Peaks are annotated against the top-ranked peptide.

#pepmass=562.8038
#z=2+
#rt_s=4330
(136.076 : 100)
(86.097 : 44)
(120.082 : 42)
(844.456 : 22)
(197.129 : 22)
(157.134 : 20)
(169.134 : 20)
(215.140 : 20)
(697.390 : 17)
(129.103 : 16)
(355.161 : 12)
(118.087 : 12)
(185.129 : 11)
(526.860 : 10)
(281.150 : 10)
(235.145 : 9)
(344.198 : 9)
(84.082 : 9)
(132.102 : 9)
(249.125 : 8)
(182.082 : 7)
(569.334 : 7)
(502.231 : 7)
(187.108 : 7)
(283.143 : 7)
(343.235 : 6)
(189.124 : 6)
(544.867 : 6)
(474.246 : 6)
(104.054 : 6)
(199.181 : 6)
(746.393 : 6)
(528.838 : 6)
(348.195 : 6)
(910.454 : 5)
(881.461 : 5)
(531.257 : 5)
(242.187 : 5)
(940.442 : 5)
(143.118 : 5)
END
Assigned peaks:
immonium K-NH3 84.082
immonium L/I 86.097
y1 118.087
immonium F 120.082
immonium Y 136.076
LT-H2O internal 197.129
LT internal 215.140
b2 242.187
y2 281.150
b3 343.235
PEQ internal 355.161
PEQF internal 502.231
b5 569.334
b6 697.390
b7 844.456
Candidate: KLTPEQFYV 0.99
Formula: C54H81N11O15 | Monoisotopic mass: 1123.5914 Da | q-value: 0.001 | Protein: Methionine-R-sulfoxide reductase B2, mitochondrial (MSRB2, Q9Y3D2) | Position in protein: 57-65 | Organism: Homo sapiens | Observed mass: 1123.593 Da

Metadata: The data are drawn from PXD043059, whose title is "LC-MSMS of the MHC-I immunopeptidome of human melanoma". The origin of the sample is Homo sapiens. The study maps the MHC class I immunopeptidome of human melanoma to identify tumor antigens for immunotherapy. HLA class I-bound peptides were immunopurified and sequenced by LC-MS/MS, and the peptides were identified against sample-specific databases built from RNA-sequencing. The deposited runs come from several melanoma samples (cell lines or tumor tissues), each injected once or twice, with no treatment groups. Sample details: extract: MHC class I immunoprecipitated peptides. Sample preparation did not include digestion with a protease. The instrument in this experiment was orbitrap.